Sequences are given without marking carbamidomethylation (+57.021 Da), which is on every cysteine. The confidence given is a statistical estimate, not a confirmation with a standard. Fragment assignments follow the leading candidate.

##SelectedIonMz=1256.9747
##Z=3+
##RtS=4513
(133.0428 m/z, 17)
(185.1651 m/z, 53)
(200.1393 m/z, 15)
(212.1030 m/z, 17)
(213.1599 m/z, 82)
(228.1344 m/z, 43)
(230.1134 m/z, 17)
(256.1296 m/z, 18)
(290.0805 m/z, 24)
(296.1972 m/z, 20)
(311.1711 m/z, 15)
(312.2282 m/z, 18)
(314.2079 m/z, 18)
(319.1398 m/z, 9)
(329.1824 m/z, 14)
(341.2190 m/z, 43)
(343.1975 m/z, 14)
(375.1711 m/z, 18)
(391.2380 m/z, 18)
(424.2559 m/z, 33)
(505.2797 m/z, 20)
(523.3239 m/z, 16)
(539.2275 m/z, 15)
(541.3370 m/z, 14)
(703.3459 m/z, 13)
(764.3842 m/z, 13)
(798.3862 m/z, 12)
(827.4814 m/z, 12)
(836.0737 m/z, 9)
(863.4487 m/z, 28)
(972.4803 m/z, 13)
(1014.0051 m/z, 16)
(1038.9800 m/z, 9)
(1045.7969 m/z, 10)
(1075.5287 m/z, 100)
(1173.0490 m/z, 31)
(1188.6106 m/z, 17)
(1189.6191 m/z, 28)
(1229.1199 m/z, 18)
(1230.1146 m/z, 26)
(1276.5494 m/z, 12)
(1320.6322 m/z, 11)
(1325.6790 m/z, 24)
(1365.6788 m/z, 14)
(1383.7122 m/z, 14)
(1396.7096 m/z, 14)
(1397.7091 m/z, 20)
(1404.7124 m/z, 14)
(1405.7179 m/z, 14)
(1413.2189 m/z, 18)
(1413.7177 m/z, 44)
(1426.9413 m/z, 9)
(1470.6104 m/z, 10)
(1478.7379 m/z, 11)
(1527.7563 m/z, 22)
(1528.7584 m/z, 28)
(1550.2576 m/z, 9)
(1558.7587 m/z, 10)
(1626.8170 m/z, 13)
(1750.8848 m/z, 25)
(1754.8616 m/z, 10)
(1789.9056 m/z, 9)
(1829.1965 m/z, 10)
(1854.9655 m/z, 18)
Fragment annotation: 391.2380 is y3 +LMK | 505.2797 is y4 +N | 764.3842 is y6 +CV | 863.4487 is y7 +V | 1075.5287 is y9 +PD | 1188.6106 is y10 +L | 1325.6790 is y11 +H | 1396.7096 is y12 +A | 1527.7563 is y13 +M | 1626.8170 is y14 +V | 1754.8616 is y15 +Q | 1229.1199 is y22^2 | 1413.2189 is y26^2 | 213.1599 is b2 +VL | 312.2282 is b3 +V | 541.3370 is b5 +QT | 1404.7124 is y26-NH3^2 | 523.3239 is b5-H2O | 185.1651 is a2 | 256.1296 is int PAS | 311.1711 is int VQT-H2O | 319.1398 is int GFN | 329.1824 is int VQT | 341.2190 is int LVQ | 343.1975 is int QTL | 375.1711 is int TLC | 133.0428 is immonium C(cam) | 1189.6191 is y10 isotope | 1397.7091 is y12 isotope | 1413.7177 is y26^2 isotope | 1528.7584 is y13 isotope
Peptide matches:
- VLVQTLCEPASIGFNIGDVQVMAHLPDVCVNLMK isolated at M+1 0.90
Modifications: only the fixed ones
Formula: C165H271N43O49S4
Monoisotopic mass: 3766.8919 Da
Share of listed intensity explained: 59%
Protein: DNA-dependent protein kinase catalytic subunit (PRKDC, P78527)
Organism: Homo sapiens
Measured neutral mass: 3767.902 Da (M+1 peak)
Residues the ladder does not order: V1-L2, Q4-T5, L6-E8, P9-I12, G13-V19, P26-D27, C29-V30, L32-K34

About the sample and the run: Organism of origin: Homo sapiens. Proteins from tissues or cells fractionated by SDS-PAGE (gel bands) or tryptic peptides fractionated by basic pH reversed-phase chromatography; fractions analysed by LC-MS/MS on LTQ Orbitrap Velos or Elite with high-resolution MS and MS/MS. The sample: clinical group: histologically normal; time: adult; material: CD4+ T cells; extract: basic reversed-phase peptide fractionation; method: basic reversed-phase fractionation, LTQ Orbitrap Elite; fraction: 02. Digestion of the proteins employed trypsin. Ions fragmented via HCD.